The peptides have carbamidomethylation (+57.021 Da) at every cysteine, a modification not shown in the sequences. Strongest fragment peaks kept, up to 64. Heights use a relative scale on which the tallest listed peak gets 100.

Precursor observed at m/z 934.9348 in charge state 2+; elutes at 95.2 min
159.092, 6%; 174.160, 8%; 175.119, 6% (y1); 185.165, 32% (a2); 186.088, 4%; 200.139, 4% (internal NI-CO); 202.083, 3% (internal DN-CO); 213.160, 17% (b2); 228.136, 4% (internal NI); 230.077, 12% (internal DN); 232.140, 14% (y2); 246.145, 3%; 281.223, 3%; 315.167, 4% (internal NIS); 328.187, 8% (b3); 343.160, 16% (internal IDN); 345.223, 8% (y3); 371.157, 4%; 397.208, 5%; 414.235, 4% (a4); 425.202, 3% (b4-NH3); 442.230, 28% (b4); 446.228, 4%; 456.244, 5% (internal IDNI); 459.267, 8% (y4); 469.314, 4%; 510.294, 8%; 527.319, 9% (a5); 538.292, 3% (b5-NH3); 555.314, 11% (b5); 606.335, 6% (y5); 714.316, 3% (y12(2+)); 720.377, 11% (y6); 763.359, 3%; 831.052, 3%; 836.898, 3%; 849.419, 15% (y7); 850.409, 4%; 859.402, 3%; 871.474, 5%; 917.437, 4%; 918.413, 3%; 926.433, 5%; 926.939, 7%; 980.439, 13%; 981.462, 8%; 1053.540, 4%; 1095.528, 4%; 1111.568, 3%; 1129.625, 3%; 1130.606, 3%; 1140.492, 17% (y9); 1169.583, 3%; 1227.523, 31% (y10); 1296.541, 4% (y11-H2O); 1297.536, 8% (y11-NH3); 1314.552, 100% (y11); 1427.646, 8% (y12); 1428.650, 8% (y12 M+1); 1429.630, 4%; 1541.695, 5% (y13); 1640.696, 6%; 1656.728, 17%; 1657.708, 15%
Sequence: VIDNISSCMENFNLGR (near certain, 99%)
Elemental formula: C77H125N23O27S2
Calculated mass: 1867.8557 Da
Precursor mass error: -0.3 ppm
Share of listed intensity explained: 71%
From protein: tRNA (32-2'-O)-methyltransferase regulator THADA (Thada, A0A9J7G4P3)
Location: 137-152
Precursor neutral mass: 1867.855 Da

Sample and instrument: Species sampled: Cricetulus griseus. Sample details: strain: CHO-K1 (monoclonal antibody producing); material: cells; medium: SFM-II; treatment: 37 °C (no shift). Proteolysis was carried out with trypsin. Data were collected with HCD fragmentation on Orbitrap Eclipse.